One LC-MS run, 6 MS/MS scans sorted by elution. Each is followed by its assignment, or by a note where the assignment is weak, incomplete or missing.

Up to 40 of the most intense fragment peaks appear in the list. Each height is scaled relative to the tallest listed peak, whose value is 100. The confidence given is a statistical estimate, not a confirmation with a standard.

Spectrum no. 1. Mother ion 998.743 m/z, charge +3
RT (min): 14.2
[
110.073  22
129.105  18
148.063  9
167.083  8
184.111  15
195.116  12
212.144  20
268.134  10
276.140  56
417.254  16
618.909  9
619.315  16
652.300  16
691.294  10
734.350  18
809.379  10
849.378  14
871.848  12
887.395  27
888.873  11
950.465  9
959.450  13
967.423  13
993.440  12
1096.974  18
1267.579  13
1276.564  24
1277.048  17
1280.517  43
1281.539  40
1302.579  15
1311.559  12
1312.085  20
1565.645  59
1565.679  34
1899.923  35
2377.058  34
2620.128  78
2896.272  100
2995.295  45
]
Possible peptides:
1. M[Oxidation]KS[Phospho]SSSVTTSEAHPSTPC[Carbamidomethyl]SSDDSDLER: very low, 15%
2. M[Oxidation]KSS[Phospho]SSVTTSEAHPSTPC[Carbamidomethyl]SSDDSDLER: very low, 10%
3. M[Oxidation]KSSSS[Phospho]VTTSEAHPSTPC[Carbamidomethyl]SSDDSDLER: very low, 10%
4. M[Oxidation]KSSS[Phospho]SVTTSEAHPSTPC[Carbamidomethyl]SSDDSDLER: very low, 10%
Too few site-determining ions to place the modification firmly.
Matched peaks (top candidate): immonium H 110.073, b2 276.140, y3 417.254, y5 619.315, y12++ 691.294, y6 734.350, y7 849.378, y16++ 887.395, y24++ 1276.564, y11 1280.517, y14 1565.645

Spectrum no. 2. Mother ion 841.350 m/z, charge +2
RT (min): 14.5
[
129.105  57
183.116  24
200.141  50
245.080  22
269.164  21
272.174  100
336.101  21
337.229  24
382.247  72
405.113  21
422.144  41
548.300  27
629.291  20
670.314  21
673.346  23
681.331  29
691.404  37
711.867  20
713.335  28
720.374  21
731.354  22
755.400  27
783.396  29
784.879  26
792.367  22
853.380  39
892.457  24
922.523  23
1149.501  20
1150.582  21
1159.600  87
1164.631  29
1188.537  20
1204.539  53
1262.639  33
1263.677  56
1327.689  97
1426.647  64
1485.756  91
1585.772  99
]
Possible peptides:
1. S[Phospho]APASPTHPGLM[Oxidation]S[Phospho]PR: fairly high, 85%
Matched peaks: y2 272.174, b3 336.101, y3-NH3 422.144, y13-H3PO4++ 673.346, y13-H2O++ 713.335, b8-H3PO4 731.354, y7-H3PO4 755.400, prec-H3PO4++ 792.367, y7 853.380, y8-H3PO4 892.457, y10 1188.537, y13-NH3 1426.647

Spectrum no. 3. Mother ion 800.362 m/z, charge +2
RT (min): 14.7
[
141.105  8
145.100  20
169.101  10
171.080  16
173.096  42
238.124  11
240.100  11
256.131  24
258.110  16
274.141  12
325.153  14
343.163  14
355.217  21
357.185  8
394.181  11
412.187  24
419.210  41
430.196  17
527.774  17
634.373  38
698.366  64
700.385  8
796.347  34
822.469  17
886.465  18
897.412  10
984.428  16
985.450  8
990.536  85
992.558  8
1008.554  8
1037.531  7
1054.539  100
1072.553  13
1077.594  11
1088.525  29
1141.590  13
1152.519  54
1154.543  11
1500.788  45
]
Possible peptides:
1. TATSSPASTPLS[Phospho]PM[Oxidation]R: fairly high, 90%
Matched peaks: a2 145.100, b3-H2O 256.131, b3 274.141, b4-H2O 343.163, y3 419.210, b5-H2O 430.196, y10-H3PO4++ 527.774, y6-H3PO4 698.366, y6 796.347, y8 984.428, y10-H3PO4 1054.539, y10-CH4SO 1088.525, y10 1152.519

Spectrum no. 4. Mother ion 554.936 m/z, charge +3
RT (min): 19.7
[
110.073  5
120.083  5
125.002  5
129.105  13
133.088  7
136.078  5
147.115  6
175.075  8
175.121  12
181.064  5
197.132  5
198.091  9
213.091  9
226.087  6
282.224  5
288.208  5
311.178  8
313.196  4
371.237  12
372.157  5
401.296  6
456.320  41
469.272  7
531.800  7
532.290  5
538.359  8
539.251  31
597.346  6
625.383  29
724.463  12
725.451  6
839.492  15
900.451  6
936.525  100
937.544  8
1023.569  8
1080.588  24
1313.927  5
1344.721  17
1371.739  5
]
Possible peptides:
1. SSS[Phospho]QLGSPDVSHLIR: medium, 70%
2. S[Phospho]SSQLGSPDVSHLIR: very low, 15%
3. SS[Phospho]SQLGSPDVSHLIR: very low, 15%
Too few site-determining ions to place the modification firmly.
Matched peaks (top candidate): immonium H 110.073, b2 175.075, y1 175.121, y2 288.208, y5++ 313.196, b4-H3PO4 372.157, y3 401.296, y10-NH3++ 532.290, y11++ 597.346, y5 625.383, y9 1023.569, y10 1080.588

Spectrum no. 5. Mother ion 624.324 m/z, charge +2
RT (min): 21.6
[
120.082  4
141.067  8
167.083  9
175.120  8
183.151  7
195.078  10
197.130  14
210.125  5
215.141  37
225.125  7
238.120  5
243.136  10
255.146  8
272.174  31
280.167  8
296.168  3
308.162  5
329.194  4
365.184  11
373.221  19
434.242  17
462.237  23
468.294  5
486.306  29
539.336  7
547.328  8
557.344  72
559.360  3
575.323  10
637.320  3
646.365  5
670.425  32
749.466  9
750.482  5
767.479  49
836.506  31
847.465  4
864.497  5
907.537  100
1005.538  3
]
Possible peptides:
1. ELAS[Phospho]PLALTPR: high, 99%
Matched peaks: y1 175.120, a2 215.141, b2-H2O 225.125, b2 243.136, y2-NH3 255.146, y2 272.174, y3 373.221, y4-H2O 468.294, y4 486.306, y5-H2O 539.336, y5 557.344, y6 670.425, y7-H2O 749.466, y7 767.479, y8-H3PO4 836.506, y9-H3PO4 907.537

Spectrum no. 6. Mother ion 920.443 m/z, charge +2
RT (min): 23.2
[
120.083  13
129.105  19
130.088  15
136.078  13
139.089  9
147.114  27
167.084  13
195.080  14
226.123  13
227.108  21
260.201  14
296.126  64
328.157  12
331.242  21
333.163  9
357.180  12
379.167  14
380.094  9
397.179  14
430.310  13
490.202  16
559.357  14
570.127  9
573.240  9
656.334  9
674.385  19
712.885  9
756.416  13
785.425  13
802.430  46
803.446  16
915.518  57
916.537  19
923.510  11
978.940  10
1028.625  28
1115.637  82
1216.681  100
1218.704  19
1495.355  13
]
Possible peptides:
1. ETS[Phospho]PETSLIQDEVALK: fairly high, 95%
Matched peaks: y1-NH3 130.088, y1 147.114, y2 260.201, int IQD 357.180, b4-H3PO4 397.179, y4 430.310, y13-H2O++ 712.885, y14-H3PO4++ 756.416, y7 802.430, y8 915.518, y10 1115.637, y11 1216.681

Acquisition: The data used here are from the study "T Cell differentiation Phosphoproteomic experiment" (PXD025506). Sample organism: Mus musculus. Proteins were proteolysed with trypsin. The mass spectrometer used for acquisition was Q Exactive HF.